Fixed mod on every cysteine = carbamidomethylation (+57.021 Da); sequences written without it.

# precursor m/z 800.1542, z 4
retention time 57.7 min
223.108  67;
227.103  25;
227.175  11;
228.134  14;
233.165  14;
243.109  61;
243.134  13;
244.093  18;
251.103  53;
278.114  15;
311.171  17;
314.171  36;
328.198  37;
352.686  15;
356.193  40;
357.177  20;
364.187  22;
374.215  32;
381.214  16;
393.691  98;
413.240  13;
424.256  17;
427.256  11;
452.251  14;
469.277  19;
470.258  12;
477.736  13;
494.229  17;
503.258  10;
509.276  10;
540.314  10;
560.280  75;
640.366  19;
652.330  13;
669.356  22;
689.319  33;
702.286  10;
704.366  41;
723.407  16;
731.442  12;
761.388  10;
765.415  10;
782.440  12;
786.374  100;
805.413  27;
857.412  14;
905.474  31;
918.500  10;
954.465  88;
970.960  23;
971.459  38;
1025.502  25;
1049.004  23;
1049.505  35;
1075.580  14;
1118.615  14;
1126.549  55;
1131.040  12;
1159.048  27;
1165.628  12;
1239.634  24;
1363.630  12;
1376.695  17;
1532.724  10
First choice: GANILAEIVGYGVTNDAYHITAPAPEGEGAAR
Reliability: 0.99
Calculated monoisotopic mass: 3196.5789 Da; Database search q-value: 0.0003; Protein: 3-oxoacyl-[acyl-carrier-protein] synthase 2 (Cthe_0932, A3DDY7); Protein's organism: Acetivibrio thermocellus; Precursor neutral mass: 3196.588 Da; Residues whose order the peaks leave open: G1-N3, G10-Y11, G12-V13, T14-Y18, G29-R32
Peak identities:
y4: 374.22
y5: 503.26
y6: 560.28
y7: 689.32
y8: 786.37
y8^2: 393.69
y9: 857.41
y10: 954.47
y10^2: 477.74
y11: 1025.50
y12: 1126.55
y13: 1239.63
y14: 1376.70
y19^2: 970.96
y21^2: 1049.00
y23^2: 1159.05
b3: 243.11
b4: 356.19
b5: 469.28
b6: 540.31
b7: 669.36
b8: 782.44
b5-NH3: 452.25
b7-NH3: 652.33
b8-NH3: 765.42
a4: 328.20
int. PE: 227.10
int. IL: 227.18
int. NI: 228.13
int. EI: 243.13
int. GEG: 244.09
int. GYG: 278.11
int. LAE: 314.17
int. AEIV: 413.24
int. ILAE: 427.26
y19^2+i: 971.46
y21^2+i: 1049.51

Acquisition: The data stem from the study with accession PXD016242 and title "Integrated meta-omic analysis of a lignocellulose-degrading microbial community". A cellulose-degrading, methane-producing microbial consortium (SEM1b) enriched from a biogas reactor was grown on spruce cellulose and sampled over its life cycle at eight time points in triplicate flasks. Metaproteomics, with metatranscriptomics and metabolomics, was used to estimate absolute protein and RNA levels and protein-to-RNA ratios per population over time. Recorded for this sample: organism: SEM1b microbial consortium (Ruminiclostridium thermocellum, Coprothermobacter proteolyticus, Methanothermobacter thermautotrophicus and others); material: cells from culture; medium: spruce cellulose medium; time: 23 h. Digest: trypsin. Data were collected with HCD fragmentation on Q Exactive.